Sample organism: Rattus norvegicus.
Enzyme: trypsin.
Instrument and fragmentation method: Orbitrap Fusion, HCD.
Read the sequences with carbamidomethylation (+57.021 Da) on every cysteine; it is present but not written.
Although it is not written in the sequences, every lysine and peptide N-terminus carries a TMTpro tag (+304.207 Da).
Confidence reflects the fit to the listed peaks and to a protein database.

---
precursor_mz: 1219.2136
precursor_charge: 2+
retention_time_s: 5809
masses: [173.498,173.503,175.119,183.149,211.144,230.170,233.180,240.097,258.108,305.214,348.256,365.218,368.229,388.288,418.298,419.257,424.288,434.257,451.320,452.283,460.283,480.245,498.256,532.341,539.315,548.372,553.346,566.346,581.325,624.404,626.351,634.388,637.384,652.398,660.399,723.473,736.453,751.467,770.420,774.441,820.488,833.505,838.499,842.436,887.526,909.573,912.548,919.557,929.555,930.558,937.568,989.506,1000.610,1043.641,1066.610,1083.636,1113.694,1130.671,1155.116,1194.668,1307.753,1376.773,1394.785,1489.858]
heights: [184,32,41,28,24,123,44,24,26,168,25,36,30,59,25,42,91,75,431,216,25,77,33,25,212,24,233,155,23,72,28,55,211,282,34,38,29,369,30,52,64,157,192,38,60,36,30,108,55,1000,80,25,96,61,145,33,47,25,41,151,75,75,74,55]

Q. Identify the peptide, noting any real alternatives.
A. FSLVSVEQLSLPPVADK
Probability correct: 99%

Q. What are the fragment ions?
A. internal LP-CO at 183.149, internal LP at 211.144, internal EQ-H2O at 240.097, internal EQ at 258.108, whole tag at 305.214, internal PPVA at 365.218, a1 at 424.288, y1 at 451.320, b1 at 452.283, internal PPVAD at 480.245, b2 at 539.315, y2 at 566.346, a3 at 624.404, b3-H2O at 634.388, y3 at 637.384, b3 at 652.398, a4 at 723.473, y4 at 736.453, b4 at 751.467, b5-H2O at 820.488, y5 at 833.505, b5 at 838.499, a6 at 909.573, y6-H2O at 912.548, b6-H2O at 919.557, y6 at 930.558, b6 at 937.568, y7 at 1043.641, b7 at 1066.610, y8 at 1130.671, b8 at 1194.668, b9 at 1307.753, b10-H2O at 1376.773, b10 at 1394.785, b11-H2O at 1489.858

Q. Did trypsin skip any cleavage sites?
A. No.

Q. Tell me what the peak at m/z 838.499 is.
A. The ion observed at m/z 838.499 is b5. It represents the first 5 residues (FSLVS), charge 1+.

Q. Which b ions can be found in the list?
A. b1, b2, b3, b4, b5, b6, b7, b8, b9 and b10.